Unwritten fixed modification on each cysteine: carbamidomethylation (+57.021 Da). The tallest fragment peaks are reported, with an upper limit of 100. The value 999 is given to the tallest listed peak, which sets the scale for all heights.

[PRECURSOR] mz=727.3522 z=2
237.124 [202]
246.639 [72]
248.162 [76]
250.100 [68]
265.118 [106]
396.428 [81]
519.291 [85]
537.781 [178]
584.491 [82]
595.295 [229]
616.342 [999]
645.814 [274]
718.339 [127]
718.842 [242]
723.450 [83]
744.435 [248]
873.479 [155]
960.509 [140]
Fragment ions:
mz,ion
519.291,y4
616.342,y5 +P
744.435,y6 +K
873.479,y7 +E
960.509,y8 +S
537.781,y9(2+) +N
595.295,y10(2+) +D
645.814,y11(2+) +T
265.118,b2 +YT
237.124,a2
718.339,prec-H2O(2+)
718.842,prec-NH3(2+)
Call: YTDNSEKPSGK(lac)R
P(correct): 0.85
Runners-up: something unlisted (prob. 0.15)
PTMs: lactylation on K11
Molecular formula: C60H96N18O24
Error: +3.7 ppm
Matched intensity: 87%
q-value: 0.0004
Protein: BCL-6 corepressor (BCOR, Q6W2J9)
Residues: 1350-1361
Protein's organism: Homo sapiens
Precursor neutral mass: 1452.690 Da

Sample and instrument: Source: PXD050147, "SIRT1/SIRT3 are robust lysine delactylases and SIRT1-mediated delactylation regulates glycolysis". The sample analysed here came from Homo sapiens. Sample details: strain: HepG2; material: cells; health: hepatoblastoma; genotype: SIRT1 knockout; extract: lysine lactylation peptide enrichment (pan anti-Kla). Peptides were produced with trypsin as the protease. Acquisition: HCD on Q Exactive HF.